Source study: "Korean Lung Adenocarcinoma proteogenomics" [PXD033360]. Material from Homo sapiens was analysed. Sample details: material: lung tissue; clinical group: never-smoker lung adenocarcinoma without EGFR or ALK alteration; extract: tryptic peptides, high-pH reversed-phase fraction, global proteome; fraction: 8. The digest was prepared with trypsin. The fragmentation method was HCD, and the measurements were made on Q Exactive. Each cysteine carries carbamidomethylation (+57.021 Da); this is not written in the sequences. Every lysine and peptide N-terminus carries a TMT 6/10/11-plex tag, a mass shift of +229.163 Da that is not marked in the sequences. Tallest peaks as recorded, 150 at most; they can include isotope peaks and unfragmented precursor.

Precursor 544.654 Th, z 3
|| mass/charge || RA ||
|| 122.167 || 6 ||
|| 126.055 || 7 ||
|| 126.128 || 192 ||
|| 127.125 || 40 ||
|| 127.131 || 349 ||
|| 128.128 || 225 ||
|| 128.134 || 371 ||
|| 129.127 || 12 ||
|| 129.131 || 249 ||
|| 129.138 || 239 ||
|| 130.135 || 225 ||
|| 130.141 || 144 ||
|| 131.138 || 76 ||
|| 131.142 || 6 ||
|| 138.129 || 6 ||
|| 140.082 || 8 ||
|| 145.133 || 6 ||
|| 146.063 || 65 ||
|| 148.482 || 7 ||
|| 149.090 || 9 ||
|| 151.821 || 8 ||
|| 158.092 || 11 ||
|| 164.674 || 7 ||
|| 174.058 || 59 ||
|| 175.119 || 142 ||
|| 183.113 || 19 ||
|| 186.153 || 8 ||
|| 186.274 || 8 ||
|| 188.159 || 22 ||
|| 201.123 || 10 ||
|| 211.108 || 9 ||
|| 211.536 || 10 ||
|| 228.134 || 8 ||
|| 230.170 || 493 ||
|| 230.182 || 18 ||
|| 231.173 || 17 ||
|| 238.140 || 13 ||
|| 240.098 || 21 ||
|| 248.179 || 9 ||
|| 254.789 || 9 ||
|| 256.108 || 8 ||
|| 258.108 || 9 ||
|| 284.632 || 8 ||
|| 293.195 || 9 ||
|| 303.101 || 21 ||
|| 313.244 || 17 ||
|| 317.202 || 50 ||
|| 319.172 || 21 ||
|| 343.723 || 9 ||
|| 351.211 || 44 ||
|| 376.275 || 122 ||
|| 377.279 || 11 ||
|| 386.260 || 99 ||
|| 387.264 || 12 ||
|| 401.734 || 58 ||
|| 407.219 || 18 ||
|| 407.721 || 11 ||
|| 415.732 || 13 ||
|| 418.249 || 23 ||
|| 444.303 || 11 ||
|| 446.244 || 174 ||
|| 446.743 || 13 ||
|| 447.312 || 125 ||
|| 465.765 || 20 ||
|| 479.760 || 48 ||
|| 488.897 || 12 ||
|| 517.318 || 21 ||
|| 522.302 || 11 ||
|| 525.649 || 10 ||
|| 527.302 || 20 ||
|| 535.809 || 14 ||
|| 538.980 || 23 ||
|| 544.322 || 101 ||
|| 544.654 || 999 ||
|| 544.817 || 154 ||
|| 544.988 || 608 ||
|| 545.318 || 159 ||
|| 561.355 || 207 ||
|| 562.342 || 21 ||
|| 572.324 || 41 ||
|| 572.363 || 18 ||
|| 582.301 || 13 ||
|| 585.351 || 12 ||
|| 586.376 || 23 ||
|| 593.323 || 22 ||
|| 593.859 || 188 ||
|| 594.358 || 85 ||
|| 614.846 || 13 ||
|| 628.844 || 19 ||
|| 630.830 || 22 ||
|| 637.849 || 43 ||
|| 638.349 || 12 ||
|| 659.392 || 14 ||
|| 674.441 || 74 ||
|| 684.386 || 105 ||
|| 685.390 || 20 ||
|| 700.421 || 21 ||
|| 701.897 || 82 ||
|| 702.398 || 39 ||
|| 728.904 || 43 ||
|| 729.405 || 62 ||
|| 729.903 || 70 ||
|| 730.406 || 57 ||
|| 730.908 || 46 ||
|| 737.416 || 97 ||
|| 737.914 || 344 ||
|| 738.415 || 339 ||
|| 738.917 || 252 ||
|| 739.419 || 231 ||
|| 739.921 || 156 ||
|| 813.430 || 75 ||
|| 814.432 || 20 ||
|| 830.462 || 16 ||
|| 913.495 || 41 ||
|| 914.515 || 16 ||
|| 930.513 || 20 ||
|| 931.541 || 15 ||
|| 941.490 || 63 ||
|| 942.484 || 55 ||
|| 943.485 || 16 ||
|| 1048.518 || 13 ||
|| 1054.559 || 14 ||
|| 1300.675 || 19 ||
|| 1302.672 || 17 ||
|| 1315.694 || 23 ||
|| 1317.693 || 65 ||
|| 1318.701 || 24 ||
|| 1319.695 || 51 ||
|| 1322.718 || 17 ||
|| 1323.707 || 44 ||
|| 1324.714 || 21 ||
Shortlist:
* SEVREQINAK (very strong, 99%)
Molecular formula: C64[13C]8H124N18[15N]2O22 | Explained intensity: 63% | Protein: RuvB-like 2 (RUVBL2, Q9Y230) | Location: 270-279 | Species: Homo sapiens | Precursor neutral mass: 1630.940 Da
Fragment ions:
reporter ion 126.128
reporter ion 127.125
reporter ion 127.131
reporter ion 128.128
reporter ion 128.134
reporter ion 129.127
reporter ion 129.131
reporter ion 129.138
reporter ion 130.135
reporter ion 130.141
reporter ion 131.138
reporter ion 131.142
whole tag 230.170
whole tag isotope 231.173
b1 317.202
b4^2 351.211
y1 376.275
y1 isotope 377.279
b5-NH3^2 407.219
b5-NH3^2 isotope 407.721
b5^2 415.732
a2 418.249
b2 446.244
y2 447.312
b6^2 479.760
a3 517.318
b3-H2O 527.302
y7-NH3^2 535.809
parent-NH3^3 538.980
parent^3 544.654
parent^3 isotope 544.988
parent^3 2nd isotope 545.318
y3 561.355
y8-NH3^2 585.351
b8^2 593.323
y8^2 593.859
y8^2 isotope 594.358
b9^2 628.844
y4 674.441
b4-NH3 684.386
b4-NH3 isotope 685.390
b5-NH3 813.430
b5-NH3 isotope 814.432
b5 830.462
y6-NH3 914.515
y6 931.541
b6-NH3 941.490